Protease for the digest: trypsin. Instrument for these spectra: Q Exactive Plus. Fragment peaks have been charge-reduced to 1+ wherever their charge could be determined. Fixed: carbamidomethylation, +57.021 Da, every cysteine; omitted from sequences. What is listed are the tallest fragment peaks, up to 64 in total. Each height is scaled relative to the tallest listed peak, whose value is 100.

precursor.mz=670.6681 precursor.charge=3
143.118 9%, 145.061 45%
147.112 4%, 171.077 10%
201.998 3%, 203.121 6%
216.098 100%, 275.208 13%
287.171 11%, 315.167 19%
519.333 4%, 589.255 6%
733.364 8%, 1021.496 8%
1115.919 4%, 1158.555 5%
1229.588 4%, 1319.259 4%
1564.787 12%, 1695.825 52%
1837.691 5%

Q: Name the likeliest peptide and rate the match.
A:
#1 SGAVMVVHAHGDNTDMLKK, high, 99%

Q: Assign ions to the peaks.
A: b2 145.06 | y1 147.11 | b3 216.10 | y2 275.21 | a4 287.17 | b4 315.17 | y4 519.33 | y13^2 733.36 | y9 1021.50 | y10 1158.56 | y11 1229.59 | y14 1564.79 | y15 1695.83

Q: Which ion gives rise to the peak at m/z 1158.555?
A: The peak at m/z 1158.555 belongs to y10, i.e. the last 10 residues (HGDNTDMLKK), charge 1+.